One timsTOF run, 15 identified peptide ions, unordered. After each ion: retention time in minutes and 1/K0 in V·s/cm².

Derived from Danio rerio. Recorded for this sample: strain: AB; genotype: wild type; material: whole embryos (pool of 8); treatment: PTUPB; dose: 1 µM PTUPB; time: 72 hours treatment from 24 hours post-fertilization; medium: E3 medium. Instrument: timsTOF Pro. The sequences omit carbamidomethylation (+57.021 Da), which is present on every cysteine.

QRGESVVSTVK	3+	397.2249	21.3	0.690
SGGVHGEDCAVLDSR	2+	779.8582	24.7	0.980
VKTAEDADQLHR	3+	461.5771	19.7	0.718
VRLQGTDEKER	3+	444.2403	18.4	0.752
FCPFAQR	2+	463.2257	31.1	0.773
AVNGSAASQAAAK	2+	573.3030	18.0	0.849
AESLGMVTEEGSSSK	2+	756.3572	29.4	0.974
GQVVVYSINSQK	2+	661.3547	31.2	0.927
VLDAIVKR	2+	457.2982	27.5	0.794
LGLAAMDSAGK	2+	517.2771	32.8	0.820
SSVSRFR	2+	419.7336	20.0	0.757
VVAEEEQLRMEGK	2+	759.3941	27.1	0.993
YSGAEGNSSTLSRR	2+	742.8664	19.8	0.968
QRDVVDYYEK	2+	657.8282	25.7	0.928
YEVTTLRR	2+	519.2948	24.5	0.830